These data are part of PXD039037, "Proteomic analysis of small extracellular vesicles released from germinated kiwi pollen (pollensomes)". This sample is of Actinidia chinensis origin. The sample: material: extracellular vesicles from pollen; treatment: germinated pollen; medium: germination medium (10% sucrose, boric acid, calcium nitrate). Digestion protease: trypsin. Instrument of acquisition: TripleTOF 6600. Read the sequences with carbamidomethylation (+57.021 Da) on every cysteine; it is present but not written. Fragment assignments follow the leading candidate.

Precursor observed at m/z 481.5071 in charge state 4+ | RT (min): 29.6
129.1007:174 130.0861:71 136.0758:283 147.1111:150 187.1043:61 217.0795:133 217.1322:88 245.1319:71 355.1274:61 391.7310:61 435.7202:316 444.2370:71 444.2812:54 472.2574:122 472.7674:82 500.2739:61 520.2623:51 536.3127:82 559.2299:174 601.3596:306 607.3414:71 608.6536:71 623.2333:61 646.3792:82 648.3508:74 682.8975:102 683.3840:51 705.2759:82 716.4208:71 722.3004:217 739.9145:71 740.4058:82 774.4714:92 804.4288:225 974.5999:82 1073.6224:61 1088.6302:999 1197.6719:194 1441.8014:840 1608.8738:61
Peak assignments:
| m/z | ion |
|---|---|
| 147.1111 | y1 |
| 646.3792 | y5 |
| 774.4714 | y6 |
| 444.2812 | y7^2+ |
| 974.5999 | y8 |
| 1088.6302 | y9 |
| 601.3596 | y10^2+ |
| 682.8975 | y11^2+ |
| 739.9145 | y12^2+ |
| 804.4288 | y13^2+ |
| 608.6536 | y15^3+ |
| 187.1043 | b2 |
| 559.2299 | b5 |
| 722.3004 | b6 |
| 129.1007 | y1-18 |
| 130.0861 | y1-17 |
| 536.3127 | y9-17^2+ |
| 705.2759 | b6-17 |
| 217.0795 | int SE |
| 500.2739 | int IKEE |
| 136.0758 | imm Y |
Call: VSEENYINSIKEEIKK [high]
Formula: C84H139N21O30; Monoisotopic mass: 1921.9997 Da; Precursor mass error: -0.2 ppm; Intensity explained: 59%; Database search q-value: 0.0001; Source protein: 5-methyltetrahydropteroyltriglutamate--homocysteine S-methyltransferase (CEY00_Acc13307, A0A2R6QVN2); Species: Actinidia chinensis; Residues the ladder does not order: E12-K15